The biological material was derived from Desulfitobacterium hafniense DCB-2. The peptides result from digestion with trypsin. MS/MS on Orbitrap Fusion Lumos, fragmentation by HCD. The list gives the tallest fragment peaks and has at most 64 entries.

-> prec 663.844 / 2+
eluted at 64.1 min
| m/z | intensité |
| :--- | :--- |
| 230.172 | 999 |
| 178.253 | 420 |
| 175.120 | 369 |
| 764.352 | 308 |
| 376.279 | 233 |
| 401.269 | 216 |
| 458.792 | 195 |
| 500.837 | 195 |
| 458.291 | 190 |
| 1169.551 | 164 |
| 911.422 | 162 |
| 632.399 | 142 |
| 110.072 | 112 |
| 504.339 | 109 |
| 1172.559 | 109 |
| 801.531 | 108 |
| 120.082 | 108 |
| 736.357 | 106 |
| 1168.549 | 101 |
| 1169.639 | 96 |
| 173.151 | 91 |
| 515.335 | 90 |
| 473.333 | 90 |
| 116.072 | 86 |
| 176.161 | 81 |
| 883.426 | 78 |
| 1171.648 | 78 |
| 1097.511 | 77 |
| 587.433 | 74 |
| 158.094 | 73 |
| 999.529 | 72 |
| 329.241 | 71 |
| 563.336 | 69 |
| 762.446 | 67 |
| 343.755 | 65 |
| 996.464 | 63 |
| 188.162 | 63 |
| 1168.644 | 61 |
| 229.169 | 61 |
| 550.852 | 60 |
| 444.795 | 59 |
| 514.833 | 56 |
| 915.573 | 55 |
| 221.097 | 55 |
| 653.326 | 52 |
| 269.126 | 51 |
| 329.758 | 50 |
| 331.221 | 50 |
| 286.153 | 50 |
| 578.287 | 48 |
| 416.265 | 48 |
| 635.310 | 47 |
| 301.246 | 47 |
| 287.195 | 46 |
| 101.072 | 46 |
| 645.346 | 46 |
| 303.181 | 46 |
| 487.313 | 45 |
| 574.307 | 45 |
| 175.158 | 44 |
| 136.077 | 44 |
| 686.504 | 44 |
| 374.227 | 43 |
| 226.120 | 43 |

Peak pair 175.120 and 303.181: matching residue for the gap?
Difference 128.061, in line with glutamine (Q) (residue mass 128.059).

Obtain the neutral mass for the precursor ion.
A neutral mass of 1325.673 Da follows from (m/z − 1.00728) × 2.

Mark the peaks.
mz,ion
101.072,Q immonium
120.082,F immonium
158.094,y1-NH3
175.120,y1
230.172,intact tag
286.153,y2-NH3
303.181,y2
331.221,b1
416.265,y3
563.336,y4
578.287,b3
635.310,b4
736.357,a5
764.352,b5
883.426,a6
911.422,b6
996.464,y8

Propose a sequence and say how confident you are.
(+229.16)-TC(+57.02)SGEFLQR
Reliability: 99%

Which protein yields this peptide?
5-methylthioadenosine/S-adenosylhomocysteine deaminase (mtaD, B8FRL9), residues 189 to 197.

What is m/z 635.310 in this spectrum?
m/z 635.310, ion b4, the first 4 residues (TCSG), charge 1+.

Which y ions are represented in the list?
y1, y2, y3, y4 and y8.